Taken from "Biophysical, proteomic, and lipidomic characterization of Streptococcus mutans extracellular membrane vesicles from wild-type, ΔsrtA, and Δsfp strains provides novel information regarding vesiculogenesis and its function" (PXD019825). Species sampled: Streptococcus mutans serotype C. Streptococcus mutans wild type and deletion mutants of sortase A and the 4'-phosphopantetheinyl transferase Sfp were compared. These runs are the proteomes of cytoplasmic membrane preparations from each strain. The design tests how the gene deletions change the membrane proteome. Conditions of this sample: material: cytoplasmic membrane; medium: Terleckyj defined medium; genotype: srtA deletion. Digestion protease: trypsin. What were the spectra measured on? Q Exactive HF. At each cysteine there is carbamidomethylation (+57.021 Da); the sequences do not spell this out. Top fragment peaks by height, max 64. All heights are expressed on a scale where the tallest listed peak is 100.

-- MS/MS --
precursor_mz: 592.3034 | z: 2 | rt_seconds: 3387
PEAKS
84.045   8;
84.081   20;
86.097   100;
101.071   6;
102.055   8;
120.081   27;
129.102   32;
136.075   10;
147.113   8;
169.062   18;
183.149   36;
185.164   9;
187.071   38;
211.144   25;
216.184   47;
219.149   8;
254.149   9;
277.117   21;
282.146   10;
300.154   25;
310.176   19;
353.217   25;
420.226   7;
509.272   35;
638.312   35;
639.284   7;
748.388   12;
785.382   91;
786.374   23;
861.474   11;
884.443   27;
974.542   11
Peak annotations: 86.097 -> imm(L/I), 785.382 -> y6, 187.071 -> b2, 509.272 -> y4, 638.312 -> y5, 129.102 -> y1-18, 884.443 -> y7, 120.081 -> imm(F), 300.154 -> b3, 277.117 -> int. FE, 84.081 -> imm(K-17), 310.176 -> y2, 169.062 -> b2-18, 136.075 -> imm(Y), 282.146 -> b3-18, 147.113 -> y1, 102.055 -> a1, 84.045 -> imm(E-18), 420.226 -> y3-18, 101.071 -> imm(Q)
Suggested sequence: EGLVFEAQYK (confidence 99%)
Elemental formula: C55H82N12O17; Calculated mass: 1182.5921 Da; Precursor error: +0.1 ppm; Matched intensity: 71%; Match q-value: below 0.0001; From protein: Catabolite control protein A (ccpA, O07329); Location: 216-225; Species: Streptococcus mutans; Order taken from the database: E1-G2, A7-Q8